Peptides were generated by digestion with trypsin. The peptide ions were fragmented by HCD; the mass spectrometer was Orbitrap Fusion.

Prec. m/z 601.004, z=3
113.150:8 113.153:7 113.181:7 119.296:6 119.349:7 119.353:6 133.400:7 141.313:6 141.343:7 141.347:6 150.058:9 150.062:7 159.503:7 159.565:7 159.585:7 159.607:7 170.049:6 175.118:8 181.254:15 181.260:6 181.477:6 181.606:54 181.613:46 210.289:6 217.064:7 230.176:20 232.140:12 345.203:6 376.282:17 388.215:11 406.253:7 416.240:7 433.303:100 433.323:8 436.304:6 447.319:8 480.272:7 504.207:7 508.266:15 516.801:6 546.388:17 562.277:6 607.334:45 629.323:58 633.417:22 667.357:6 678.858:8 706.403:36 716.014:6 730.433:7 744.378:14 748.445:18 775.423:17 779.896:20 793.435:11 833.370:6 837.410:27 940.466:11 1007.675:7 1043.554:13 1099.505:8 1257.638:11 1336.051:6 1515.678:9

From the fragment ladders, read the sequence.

Precursor (3+) at m/z 601.004: neutral mass 1799.990 Da.

y series, C-terminal end first, starting from the mass of water plus a proton (19.018):
y1 376.282: +357.264 = K(+229.16)
y2 433.303: +57.021 = G
y3 546.388: +113.085 = L/I
y4 633.417: +87.029 = S
y5 748.445: +115.028 = D
Step from the final y ion to the whole peptide (MH+): 1052.55 = an unresolved gap

b series, N-terminal end first, starting from the mass of a proton (1.007):
b1 345.203: +344.196 = D with the terminal +229.16
b2 508.266: +163.063 = Y
b3 607.334: +99.068 = V
b4 706.403: +99.069 = V
b5 793.435: +87.032 = S
b6 940.466: +147.031 = M(+15.99)

Given the precursor mass, the b ion at 940.466 and the y ion at 748.445 break bonds that are 113.09 apart: L/I

The assignment is [+229.1629]-DYVVSM[+15.9949]LDSLGK[+229.1629], and calculation gives its mass as 1799.974 Da. The steps do not tell L from I, so the letters chosen there are not shown by the ladders.

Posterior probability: 99%
Peak identities:
345.203 → b1
376.282 → y1
433.303 → y2
480.272 → a2
508.266 → b2
546.388 → y3
607.334 → b3
633.417 → y4
706.403 → b4
730.433 → y5-18
748.445 → y5
775.423 → b5-18
793.435 → b5
940.466 → b6